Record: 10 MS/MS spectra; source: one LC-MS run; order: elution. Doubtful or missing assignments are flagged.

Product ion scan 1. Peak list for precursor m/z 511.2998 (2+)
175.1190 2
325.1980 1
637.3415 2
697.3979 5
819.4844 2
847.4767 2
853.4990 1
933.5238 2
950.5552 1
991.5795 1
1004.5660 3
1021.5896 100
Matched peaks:
175.1190	y1
697.3979	y7
853.4990	y8
950.5552	y9
325.1980	b3
637.3415	b7
847.4767	b9
933.5238	y9-NH3
819.4844	a9
1021.5896	prec
Sequence: APRPASGPIR
Confidence: very likely, 90%

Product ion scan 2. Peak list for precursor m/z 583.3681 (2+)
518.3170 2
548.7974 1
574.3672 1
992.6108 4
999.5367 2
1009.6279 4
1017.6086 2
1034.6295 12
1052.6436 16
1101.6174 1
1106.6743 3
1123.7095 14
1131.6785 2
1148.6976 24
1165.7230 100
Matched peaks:
1009.6279	y8
1034.6295	b8
992.6108	y8-NH3
1017.6086	b8-NH3
574.3672	prec-H2O 2+
1165.7230	prec
Sequence: RPRNIIQRI
Confidence: very likely, 90%

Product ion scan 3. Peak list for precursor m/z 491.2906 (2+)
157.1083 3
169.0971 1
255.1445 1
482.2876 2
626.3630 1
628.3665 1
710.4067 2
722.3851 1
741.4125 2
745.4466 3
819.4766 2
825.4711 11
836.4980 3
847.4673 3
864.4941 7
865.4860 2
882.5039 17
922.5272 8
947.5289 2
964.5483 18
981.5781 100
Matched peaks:
255.1445	y2
825.4711	y7
628.3665	b5
864.4941	b7
710.4067	b6-NH3
847.4673	b7-NH3
836.4980	a7
482.2876	prec-H2O 2+
981.5781	prec
Sequence: RPAFRVHV
Confidence: very likely, 90%

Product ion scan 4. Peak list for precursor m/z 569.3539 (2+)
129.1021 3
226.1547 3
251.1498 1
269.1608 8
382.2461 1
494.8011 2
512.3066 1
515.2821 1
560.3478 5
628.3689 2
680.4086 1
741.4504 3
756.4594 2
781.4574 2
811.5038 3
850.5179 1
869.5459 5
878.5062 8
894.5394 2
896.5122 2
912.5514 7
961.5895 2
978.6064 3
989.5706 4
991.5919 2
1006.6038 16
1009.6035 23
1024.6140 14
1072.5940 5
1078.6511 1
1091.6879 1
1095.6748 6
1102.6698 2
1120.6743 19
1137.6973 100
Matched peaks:
269.1608	y2
382.2461	y3
811.5038	y7
912.5514	y8
1009.6035	y9
226.1547	b2
515.2821	b5
756.4594	b7
869.5459	b8
1006.6038	b9
251.1498	y2-H2O
894.5394	y8-H2O
991.5919	y9-H2O
989.5706	b9-NH3
494.8011	b9-H2O 2+
978.6064	a9
560.3478	prec-H2O 2+
1137.6973	prec
628.3689	PTSTKI internal
Sequence: KPTSTKIIHL
Confidence: near certain, 99%

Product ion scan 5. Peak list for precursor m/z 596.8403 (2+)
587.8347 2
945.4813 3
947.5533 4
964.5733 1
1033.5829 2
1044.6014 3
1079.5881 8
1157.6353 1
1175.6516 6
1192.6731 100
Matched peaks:
964.5733	y8
947.5533	y8-NH3
1044.6014	y9-NH3
945.4813	b8-NH3
587.8347	prec-H2O 2+
1192.6731	prec
Sequence: MPHRGRLNVL
Confidence: toss-up, 60%

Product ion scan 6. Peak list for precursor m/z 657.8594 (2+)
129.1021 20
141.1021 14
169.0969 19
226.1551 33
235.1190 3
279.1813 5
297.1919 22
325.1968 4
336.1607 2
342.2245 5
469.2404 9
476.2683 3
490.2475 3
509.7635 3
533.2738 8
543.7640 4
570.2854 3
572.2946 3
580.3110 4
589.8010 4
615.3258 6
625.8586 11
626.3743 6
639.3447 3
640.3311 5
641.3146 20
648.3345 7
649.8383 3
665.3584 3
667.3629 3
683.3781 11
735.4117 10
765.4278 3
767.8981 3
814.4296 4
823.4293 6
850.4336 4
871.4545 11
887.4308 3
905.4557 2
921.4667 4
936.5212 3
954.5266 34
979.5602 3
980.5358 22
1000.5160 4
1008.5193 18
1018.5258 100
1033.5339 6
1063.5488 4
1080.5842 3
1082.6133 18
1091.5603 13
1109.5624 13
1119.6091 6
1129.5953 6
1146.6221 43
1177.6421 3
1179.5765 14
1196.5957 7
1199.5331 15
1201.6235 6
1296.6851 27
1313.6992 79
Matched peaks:
336.1607	y3
735.4117	y7
850.4336	y8
921.4667	y9
1018.5258	y10
509.7635	y10 2+
1146.6221	y11
169.0969	b2
297.1919	b3
580.3110	b6
765.4278	b8
979.5602	b10
954.5266	y10-CH4SO
1000.5160	y10-H2O
1129.5953	y11-NH3
279.1813	b3-H2O
141.1021	a2
625.8586	prec-CH4SO 2+
469.2404	PADGK internal
570.2854	PADGKT internal
Sequence: APKPADGKTIGM(+15.99)L
Confidence: near certain, 99%

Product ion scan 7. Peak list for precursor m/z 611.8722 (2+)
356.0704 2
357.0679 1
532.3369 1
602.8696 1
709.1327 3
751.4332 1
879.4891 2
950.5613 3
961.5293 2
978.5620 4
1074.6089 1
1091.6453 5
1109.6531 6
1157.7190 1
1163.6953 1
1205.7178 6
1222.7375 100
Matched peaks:
751.4332	b6
879.4891	b7
978.5620	b8
1091.6453	b9
961.5293	b8-NH3
1074.6089	b9-NH3
950.5613	a8
602.8696	prec-H2O 2+
1222.7375	prec
Sequence: RPRVQNQVIL
Confidence: very likely, 90%

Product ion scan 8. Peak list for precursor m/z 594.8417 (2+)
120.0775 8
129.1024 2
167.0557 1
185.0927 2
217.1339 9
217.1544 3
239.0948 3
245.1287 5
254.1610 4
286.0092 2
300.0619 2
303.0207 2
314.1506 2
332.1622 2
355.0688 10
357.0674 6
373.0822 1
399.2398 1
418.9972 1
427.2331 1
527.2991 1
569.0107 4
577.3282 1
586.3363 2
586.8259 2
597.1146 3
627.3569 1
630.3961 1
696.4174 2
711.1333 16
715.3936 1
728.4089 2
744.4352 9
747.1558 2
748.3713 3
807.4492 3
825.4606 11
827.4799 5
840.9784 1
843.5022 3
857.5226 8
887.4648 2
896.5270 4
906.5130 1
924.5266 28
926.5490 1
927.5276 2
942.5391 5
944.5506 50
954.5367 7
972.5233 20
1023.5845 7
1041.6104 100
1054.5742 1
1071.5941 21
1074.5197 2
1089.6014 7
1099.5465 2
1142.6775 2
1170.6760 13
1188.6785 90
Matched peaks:
217.1544	y2
630.3961	y5
744.4352	y6
857.5226	y7
944.5506	y8
1041.6104	y9
245.1287	b2
332.1622	b3
715.3936	b6
972.5233	b8
1071.5941	b9
926.5490	y8-H2O
927.5276	y8-NH3
1023.5845	y9-H2O
314.1506	b3-H2O
427.2331	b4-H2O
825.4606	b7-H2O
1054.5742	b9-NH3
527.2991	b9-H2O 2+
217.1339	a2
586.3363	prec-NH3 2+
1188.6785	prec
185.0927	PS internal
696.4174	PSINRK internal
Sequence: FPSINRKEVV
Confidence: near certain, 99%

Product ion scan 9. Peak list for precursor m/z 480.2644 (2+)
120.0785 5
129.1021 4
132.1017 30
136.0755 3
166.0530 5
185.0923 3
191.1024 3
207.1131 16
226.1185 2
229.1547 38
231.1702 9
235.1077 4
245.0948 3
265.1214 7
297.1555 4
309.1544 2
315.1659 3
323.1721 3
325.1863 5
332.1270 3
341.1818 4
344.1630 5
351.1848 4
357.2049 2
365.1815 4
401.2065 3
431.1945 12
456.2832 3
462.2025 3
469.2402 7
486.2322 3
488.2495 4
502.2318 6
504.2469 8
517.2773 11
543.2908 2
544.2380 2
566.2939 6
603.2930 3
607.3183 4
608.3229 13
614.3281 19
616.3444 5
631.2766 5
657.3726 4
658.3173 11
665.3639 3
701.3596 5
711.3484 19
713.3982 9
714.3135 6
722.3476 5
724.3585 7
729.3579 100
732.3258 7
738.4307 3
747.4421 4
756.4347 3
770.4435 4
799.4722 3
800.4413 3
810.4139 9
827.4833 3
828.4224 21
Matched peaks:
132.1017	y1
231.1702	y2
456.2832	y5
747.4421	y7
341.1818	b3
504.2469	b4
658.3173	b6
729.3579	b7
365.1815	b7 2+
828.4224	b8
323.1721	b3-H2O
486.2322	b4-H2O
711.3484	b7-H2O
810.4139	b8-H2O
185.0923	a2
701.3596	a7
226.1185	PGA internal
325.1863	PGAV internal
543.2908	PKYPG internal
614.3281	PKYPGA internal
136.0755	immonium Y
Sequence: DPKYPGAVL
Confidence: near certain, 99%

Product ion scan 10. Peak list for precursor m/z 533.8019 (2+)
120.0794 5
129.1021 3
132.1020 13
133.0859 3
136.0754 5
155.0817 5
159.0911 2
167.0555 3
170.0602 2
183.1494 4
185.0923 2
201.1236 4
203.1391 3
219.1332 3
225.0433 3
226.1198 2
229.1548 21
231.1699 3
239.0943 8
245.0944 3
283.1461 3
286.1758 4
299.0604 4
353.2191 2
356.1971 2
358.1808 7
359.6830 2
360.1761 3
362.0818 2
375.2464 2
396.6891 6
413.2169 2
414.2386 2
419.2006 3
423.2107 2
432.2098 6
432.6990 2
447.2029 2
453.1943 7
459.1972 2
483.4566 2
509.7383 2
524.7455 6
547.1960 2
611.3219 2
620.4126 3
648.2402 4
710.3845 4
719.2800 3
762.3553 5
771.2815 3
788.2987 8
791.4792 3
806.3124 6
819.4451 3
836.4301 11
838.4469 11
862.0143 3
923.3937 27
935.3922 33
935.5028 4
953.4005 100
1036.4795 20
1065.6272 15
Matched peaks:
132.1020	y1
229.1548	y2
286.1758	y3
245.0944	b2
358.1808	b3
611.3219	b6
710.3845	b7
838.4469	b9
935.5028	b10
Sequence: M(+15.99)PIPVGVAGPL
Confidence: near certain, 99%

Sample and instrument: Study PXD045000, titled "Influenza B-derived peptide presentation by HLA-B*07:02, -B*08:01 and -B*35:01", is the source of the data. Origin (species): Homo sapiens. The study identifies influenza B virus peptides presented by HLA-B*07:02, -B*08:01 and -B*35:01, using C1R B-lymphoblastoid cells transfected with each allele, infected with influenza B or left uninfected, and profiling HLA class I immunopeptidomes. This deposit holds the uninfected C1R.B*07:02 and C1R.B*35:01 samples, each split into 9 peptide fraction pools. Experimental condition: strain: C1R.B*07:02; material: B-lymphoblastoid cells; genotype: transfected with HLA-B*07:02; treatment: uninfected; extract: HLA class I peptides immunopurified with W6/32 antibody; fraction: pool 6. There was no protease digestion in this experiment. Instrument for these spectra: Q Exactive.